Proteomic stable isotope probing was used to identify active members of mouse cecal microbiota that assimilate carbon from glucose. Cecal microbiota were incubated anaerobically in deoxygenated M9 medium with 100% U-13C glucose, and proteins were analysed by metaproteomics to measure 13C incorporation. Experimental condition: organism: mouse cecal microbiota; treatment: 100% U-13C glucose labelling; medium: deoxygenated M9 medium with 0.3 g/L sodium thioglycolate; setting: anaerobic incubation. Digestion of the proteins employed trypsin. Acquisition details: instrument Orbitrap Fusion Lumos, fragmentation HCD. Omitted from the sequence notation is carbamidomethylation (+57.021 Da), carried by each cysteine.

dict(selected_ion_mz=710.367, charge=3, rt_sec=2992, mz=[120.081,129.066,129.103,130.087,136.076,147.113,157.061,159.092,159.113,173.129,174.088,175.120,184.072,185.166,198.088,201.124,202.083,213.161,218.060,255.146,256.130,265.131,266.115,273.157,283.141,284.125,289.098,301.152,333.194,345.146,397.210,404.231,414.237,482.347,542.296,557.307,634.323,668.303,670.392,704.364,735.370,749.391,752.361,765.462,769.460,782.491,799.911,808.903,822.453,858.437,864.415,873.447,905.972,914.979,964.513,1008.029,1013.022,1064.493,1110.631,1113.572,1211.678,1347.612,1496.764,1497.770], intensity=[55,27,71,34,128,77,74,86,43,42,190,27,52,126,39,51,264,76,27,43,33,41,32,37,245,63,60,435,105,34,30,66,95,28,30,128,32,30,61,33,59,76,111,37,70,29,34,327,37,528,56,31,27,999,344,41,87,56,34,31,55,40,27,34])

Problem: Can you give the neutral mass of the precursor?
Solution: Computed: 2128.079 Da. Method: (m/z − 1.00728) × 3.

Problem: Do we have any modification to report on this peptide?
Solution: Nope.

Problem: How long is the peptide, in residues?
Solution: It contains 19 residues.

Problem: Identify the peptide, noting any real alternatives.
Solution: NSVLVLRPADAEETTEAWK (confidence 0.99)

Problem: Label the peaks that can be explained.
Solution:
129.10,y1-H2O
130.09,y1-NH3
147.11,y1
159.09,imm W
174.09,a2
184.07,b2-H2O
185.17,int. VL-CO
202.08,b2
213.16,int. VL
273.16,a3
283.14,b3-H2O
284.13,b3-NH3
301.15,b3
333.19,y2
397.21,b4-NH3
404.23,y3
414.24,b4
482.35,int. LVLR
634.32,y5
704.36,precursor-H2O+++
735.37,y6
752.36,y13++
765.46,b7-NH3
782.49,b7
808.90,y14++
858.44,y15++
864.42,y7
905.97,y16-H2O++
914.98,y16++
964.51,y17++
1008.03,y18++
1064.49,y9
1347.61,y12

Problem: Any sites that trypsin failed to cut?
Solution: The peptide contains none.

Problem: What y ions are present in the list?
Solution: y1, y2, y3, y5, y6, y7, y9, y12, y13, y14, y15, y16, y17 and y18.

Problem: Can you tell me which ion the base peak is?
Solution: The peak at m/z 914.979 comes from y16++, that is, the last 16 residues (LVLRPADAEETTEAWK), charge 2+.

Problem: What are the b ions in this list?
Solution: b2, b3, b4 and b7.